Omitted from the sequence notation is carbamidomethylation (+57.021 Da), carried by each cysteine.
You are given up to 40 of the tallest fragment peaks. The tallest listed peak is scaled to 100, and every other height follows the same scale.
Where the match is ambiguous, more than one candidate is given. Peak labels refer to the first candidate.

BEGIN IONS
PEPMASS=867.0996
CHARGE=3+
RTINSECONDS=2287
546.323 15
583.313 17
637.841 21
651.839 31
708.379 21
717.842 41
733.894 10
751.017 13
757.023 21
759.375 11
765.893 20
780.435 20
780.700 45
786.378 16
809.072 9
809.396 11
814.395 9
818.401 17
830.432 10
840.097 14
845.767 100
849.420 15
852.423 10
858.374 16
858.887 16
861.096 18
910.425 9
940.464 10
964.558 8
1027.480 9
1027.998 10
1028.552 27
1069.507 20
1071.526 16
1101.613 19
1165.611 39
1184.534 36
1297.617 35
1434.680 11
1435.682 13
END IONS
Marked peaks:
546.323  y_5+
780.435  y_7+
940.464  y_8+
1069.507  y_9+
1184.534  y_10+
1297.617  y_11+
1434.680  y_12+
717.842  y_12++
786.378  y_13++
1028.552  b_9+
1165.611  b_10+
583.313  b_10++
651.839  b_11++
708.379  b_12++
765.893  b_13++
910.425  b_15++
1027.480  b_17++
964.558  b_9-CH4SO+
1101.613  b_10-CH4SO+
845.767  precursor-CH4SO+++
861.096  precursor-H2O+++
1435.682  y_12+ 13C
Match: TSNRPLM(+15.99)VIHHLDECPHSQALK
Reliability: fairly high
Molecular formula: C110H179N35O34S2
Calculated monoisotopic mass: 2598.2795 Da
Cleavages seen: 8 of 21
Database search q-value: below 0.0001
Source protein: Anterior gradient protein 2 homolog (Agr2, O88312)
Position in protein: 67-88
Species: Mus musculus
Precursor neutral mass: 2598.277 Da
Order not fixed by the main ion series: T1-I9, P16-H17, S18-K22

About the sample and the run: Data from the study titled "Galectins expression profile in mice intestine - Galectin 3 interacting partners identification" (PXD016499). Sample organism: Mus musculus. Conditions of this sample: strain: C57BL/6; material: jejunum enterocytes. The proteins had been digested by trypsin. Frag. method: HCD.